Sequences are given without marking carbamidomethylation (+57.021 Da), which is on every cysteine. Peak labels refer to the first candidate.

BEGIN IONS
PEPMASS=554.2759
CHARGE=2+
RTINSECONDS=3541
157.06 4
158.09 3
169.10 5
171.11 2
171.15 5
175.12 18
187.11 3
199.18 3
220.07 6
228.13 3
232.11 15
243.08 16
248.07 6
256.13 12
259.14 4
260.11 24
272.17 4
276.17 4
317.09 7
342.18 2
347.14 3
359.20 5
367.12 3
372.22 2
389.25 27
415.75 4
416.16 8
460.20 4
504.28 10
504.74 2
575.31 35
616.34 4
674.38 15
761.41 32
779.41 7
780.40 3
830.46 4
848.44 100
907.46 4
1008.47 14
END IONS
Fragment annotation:
158.09: y_1-NH3
169.10: internal SV-H2O
171.11: internal VA
175.12: y_1
187.11: internal SV
220.07: internal CS-CO
232.11: a_2
248.07: internal CS
259.14: y_2-NH3
260.11: b_2
276.17: y_2
347.14: b_3
372.22: y_3-NH3
389.25: y_3
416.16: b_4-H2O
504.28: y_4
504.74: y_9^2+
575.31: y_5
674.38: y_6
761.41: y_7
848.44: y_8
1008.47: y_9
Possible peptides: {"VCSSVADLTR": "99%"}
Mods: only the fixed ones
Calculated mass: 1106.5390 Da
Precursor error: -1.6 ppm
Intensity explained: 78%
Bond coverage: 9 of 9
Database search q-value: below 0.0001
From protein: Glycine--tRNA ligase beta subunit (glyS, Q5LTQ5)
Observed mass: 1106.537 Da
Order not shown by the fragments: none

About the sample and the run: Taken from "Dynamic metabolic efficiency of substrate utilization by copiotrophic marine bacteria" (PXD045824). The study's record names Alteromonas macleodii and Ruegeria pomeroyi DSS-3. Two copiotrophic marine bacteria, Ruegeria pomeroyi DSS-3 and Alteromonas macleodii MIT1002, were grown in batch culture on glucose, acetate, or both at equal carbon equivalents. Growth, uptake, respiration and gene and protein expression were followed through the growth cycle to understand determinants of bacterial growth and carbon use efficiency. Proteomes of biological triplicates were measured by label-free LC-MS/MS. The sample: strain: DSS-3; material: cells; medium: acetate. Digestion protease: trypsin. The experiment used Orbitrap Fusion as its mass spectrometer.